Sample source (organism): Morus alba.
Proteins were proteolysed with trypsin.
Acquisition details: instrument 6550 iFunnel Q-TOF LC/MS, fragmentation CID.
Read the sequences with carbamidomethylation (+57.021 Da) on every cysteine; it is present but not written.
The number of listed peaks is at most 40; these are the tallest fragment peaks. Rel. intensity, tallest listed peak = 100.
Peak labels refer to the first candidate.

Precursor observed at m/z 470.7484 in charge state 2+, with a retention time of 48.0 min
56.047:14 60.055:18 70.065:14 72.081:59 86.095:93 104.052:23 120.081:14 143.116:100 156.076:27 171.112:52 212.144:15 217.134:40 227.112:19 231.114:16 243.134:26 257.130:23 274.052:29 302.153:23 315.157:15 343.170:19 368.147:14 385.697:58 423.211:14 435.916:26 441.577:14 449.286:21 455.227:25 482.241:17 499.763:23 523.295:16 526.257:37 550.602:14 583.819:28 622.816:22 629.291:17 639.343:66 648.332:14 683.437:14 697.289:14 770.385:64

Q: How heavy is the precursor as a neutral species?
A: 939.482 Da. Working: subtract the proton mass 1.00728 from the m/z, then multiply by 2.

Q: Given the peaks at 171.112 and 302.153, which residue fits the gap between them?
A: Between the peaks lies a gap of 131.041, matching methionine (M), for which the residue mass is 131.040.

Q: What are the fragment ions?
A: 156.08 is y1 +H | 227.11 is y2 +A | 455.23 is y4 +DI | 526.26 is y5 +A | 639.34 is y6 +L | 770.39 is y7 +M | 385.70 is y7++ | 171.11 is b2 +AV | 302.15 is b3 +M | 143.12 is a2 | 231.11 is int(VM) | 72.08 is imm(V) | 86.10 is imm(L/I) | 104.05 is imm(M)

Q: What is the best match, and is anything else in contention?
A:
- AVMLADIAH - near certain, 99%

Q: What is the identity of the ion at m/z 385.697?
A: The annotation at m/z 385.697 is y7++, which stands for the last 7 residues (MLADIAH), charge 2+.